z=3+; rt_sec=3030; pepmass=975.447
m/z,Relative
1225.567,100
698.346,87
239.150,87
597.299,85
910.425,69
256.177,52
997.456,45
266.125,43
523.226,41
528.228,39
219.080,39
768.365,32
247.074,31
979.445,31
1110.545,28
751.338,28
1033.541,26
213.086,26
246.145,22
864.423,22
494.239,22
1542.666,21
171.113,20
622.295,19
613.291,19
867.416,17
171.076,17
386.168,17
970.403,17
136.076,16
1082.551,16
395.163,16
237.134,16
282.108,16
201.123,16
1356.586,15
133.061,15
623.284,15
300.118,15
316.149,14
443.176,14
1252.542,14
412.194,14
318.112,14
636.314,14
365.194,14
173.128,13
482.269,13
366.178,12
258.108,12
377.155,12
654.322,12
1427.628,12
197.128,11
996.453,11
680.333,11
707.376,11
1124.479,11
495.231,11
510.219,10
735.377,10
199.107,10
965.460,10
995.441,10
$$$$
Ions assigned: 133.061 is y2, 171.113 is internal IG, 173.128 is internal SL-CO, 199.107 is internal TP, 201.123 is internal SL, 213.086 is internal PD, 219.080 is internal DM-CO, 237.134 is internal VH, 239.150 is b2-NH3, 246.145 is y3, 247.074 is internal DM, 256.177 is b2, 258.108 is internal QE, 266.125 is internal HQ, 282.108 is internal PDS-H2O, 300.118 is internal PDS, 316.149 is internal DSL, 318.112 is internal DMA, 365.194 is internal VHQ, 366.178 is internal EVH, 377.155 is internal HQE-H2O, 386.168 is internal QEQ, 395.163 is internal HQE, 443.176 is internal PEDT, 482.269 is b4, 494.239 is internal EVHQ, 523.226 is internal HQEQ, 528.228 is internal PDSLD, 597.299 is b5, 613.291 is b11 2+, 654.322 is y12-H2O 2+, 680.333 is b6-H2O, 698.346 is b6, 751.338 is y7-NH3, 768.365 is y7, 867.416 is y8, 910.425 is b8, 979.445 is b9-H2O, 997.456 is b9, 1082.551 is a10, 1110.545 is b10, 1225.567 is b11, 1356.586 is b12, 1427.628 is b13, 1542.666 is b14
Likeliest peptide: VRPEDTPDSLDMADGDTLEVHQEQIGG
Reliability: 0.99
Modified residues: none
Matched intensity: 83%
Bonds covered: 15 of 26
Neutral mass: 2923.319 Da

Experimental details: Sample conditions: material: conidial surface peptides (trypsin shaving); medium: potato dextrose agar. Proteins were subjected to digestion with trypsin. Recorded on Q Exactive HF.